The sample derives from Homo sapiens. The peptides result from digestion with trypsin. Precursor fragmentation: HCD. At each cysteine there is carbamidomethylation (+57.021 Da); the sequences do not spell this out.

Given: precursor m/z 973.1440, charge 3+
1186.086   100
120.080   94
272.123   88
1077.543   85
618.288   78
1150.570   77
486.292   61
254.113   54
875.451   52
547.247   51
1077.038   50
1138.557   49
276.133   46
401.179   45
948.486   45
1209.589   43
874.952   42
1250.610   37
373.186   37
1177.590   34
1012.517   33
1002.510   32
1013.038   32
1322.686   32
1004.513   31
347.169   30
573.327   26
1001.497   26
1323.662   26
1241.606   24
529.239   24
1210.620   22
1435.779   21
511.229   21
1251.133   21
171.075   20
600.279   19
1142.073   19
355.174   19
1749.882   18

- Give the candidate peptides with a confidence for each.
  (ac)-AGTFQAFEQFGQQLLAHGHYASPEIK, 99%

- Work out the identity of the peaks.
  - 486.292: y4
- 573.327: y5
- 1001.497: y9
- 1138.557: y10
- 1209.589: y11
- 1322.686: y12
- 1435.779: y13
- 874.952: y16++
- 948.486: y17++
- 1012.517: y18++
- 1077.038: y19++
- 1150.570: y20++
- 1186.086: y21++
- 1323.662: y23++
- 171.075: b2
- 272.123: b3
- 547.247: b5
- 618.288: b6
- 1142.073: y20-NH3++
- 1177.590: y21-NH3++
- 1241.606: y22-NH3++
- 254.113: b3-H2O
- 401.179: b4-H2O
- 529.239: b5-H2O
- 600.279: b6-H2O
- 276.133: int FQ
- 347.169: int FQA
- 120.080: immonium F
- 875.451: y16++ isotope
- 1077.543: y19++ isotope

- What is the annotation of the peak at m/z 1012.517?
  The signal at m/z 1012.517 is annotated y18++: the last 18 residues (QFGQQLLAHGHYASPEIK), charge 2+.

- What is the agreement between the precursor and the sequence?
  Calculation gives m/z 973.1471, hence an error of -3.2 ppm.